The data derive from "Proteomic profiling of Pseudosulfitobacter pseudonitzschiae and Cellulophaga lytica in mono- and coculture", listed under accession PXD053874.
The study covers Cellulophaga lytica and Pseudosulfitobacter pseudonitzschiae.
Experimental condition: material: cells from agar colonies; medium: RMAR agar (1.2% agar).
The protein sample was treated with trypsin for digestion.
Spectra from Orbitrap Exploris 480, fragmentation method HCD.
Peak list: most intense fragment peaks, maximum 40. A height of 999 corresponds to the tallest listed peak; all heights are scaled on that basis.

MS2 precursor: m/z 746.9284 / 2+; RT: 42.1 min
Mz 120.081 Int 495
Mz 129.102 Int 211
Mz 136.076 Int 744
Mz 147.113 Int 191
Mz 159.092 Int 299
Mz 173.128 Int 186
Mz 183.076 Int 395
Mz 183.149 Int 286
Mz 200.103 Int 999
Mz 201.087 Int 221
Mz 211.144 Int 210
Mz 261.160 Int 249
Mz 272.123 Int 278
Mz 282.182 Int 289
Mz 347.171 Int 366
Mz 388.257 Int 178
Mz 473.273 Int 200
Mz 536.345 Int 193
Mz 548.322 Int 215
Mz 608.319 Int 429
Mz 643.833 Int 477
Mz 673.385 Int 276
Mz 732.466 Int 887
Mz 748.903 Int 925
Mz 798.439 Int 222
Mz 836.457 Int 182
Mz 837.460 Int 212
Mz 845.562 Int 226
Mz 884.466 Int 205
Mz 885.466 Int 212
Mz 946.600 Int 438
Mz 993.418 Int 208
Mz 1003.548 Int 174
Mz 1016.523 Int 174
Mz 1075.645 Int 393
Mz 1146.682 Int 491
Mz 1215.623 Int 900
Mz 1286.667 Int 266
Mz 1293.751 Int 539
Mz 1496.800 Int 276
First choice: AQFAETLPVYLLK - very high, 99%
Modified residues: none
Calculated mass: 1491.8337 Da
Intensity explained: 51%
From protein: ATP-dependent DNA helicase RecG (Celly_2760, F0RB00)
Protein positions: 182-194
Protein's organism: Cellulophaga lytica
Observed mass: 1491.842 Da
Order not fixed by the main ion series: A1-Q2, P8-V9, Y10-L12
Ion assignments: y1 at 147.11; y4 at 536.35; y6 at 732.47; y7 at 845.56; y8 at 946.60; y9 at 1075.65; y10 at 1146.68; y11 at 1293.75; b2 at 200.10; b3 at 347.17; y1-H2O at 129.10; b2-NH3 at 183.08; int(LP-CO) at 183.15; int(LP) at 211.14; int(LPVY) at 473.27; Imm-F at 120.08; Imm-Y at 136.08
Probable second peptide in the scan: EAAIFLVPIAPDIEDTKELR [z=3] - b2 at 201.09; b3 at 272.12; y8 at 1003.55; y10 at 1215.62; y11 at 1286.67; y13 at 1496.80